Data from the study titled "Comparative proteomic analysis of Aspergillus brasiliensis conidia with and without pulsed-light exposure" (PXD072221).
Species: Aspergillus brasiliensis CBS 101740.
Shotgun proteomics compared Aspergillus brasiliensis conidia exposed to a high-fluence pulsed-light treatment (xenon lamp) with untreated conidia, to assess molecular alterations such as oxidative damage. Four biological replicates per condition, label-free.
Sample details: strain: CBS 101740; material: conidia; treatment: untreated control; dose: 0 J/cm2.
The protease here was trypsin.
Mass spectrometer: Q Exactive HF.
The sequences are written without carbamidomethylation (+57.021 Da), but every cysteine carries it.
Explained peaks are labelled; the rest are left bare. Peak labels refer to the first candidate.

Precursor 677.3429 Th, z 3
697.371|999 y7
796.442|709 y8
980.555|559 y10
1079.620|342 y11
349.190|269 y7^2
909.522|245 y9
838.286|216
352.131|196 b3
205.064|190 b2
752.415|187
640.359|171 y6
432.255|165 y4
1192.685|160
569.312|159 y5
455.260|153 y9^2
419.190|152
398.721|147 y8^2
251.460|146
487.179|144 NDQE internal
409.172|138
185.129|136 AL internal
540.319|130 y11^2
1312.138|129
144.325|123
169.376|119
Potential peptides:
#1 M(ox)GFNDQEIVALVGAHSLGR [confident]
Mods: oxidation on M1
Monoisotopic mass: 2029.0051 Da
Precursor mass error: +0.9 ppm
Share of listed intensity explained: 77%
Bond coverage: 10 of 18
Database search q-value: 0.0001
Species: Aspergillus brasiliensis